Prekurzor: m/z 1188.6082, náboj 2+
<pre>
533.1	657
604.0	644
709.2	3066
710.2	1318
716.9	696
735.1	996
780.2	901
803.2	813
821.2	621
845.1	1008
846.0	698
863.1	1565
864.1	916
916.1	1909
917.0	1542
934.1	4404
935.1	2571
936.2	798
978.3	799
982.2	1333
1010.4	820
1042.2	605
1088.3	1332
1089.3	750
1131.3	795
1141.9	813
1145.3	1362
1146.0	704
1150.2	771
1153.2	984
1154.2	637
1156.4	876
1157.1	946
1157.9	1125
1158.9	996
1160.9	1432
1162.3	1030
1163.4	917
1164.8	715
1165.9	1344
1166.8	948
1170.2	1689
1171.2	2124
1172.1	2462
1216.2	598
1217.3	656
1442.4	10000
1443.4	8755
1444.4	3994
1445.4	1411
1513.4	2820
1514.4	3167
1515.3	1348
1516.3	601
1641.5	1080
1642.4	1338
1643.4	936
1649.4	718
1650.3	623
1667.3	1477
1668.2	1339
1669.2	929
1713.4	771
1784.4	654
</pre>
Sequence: ISGYGDAAQAPESFTTAPALAIPK
P(correct): 0.90
Other contenders: n/a
Modified residues: none | Share of listed intensity explained: 57% | Backbone bonds with an ion: 9 of 23 | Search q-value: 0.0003 | Residues whose order the peaks leave open: I1-S2, G3-Y4, G5-A8, P11-E12, S13-F14, P18-K24
Explained peaks: y14 = 1442.4 | y14 M+1 = 1443.4 | b10 = 934.1 | y15 M+1 = 1514.4 | y7 = 709.2 | y15 = 1513.4 | b10 M+1 = 935.1 | b10-H2O = 916.1 | b9 = 863.1 | b17 = 1667.3 | b17 M+1 = 1668.2 | y16 M+1 = 1642.4 | y10 = 982.2 | y22++ = 1088.3 | y7 M+1 = 710.2 | y16 = 1641.5 | b9-H2O = 845.1 | b8 = 735.1 | b9 M+1 = 864.1 | y8 = 780.2 | y20++ = 978.3 | b17-H2O = 1649.4 | b8-H2O = 716.9 | b17-H2O M+1 = 1650.3 | y16++ = 821.2 | y12 = 1216.2

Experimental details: The protease used was trypsin. Fragmentation method: CID. Expect fragment mass errors of up to 0.5 m/z.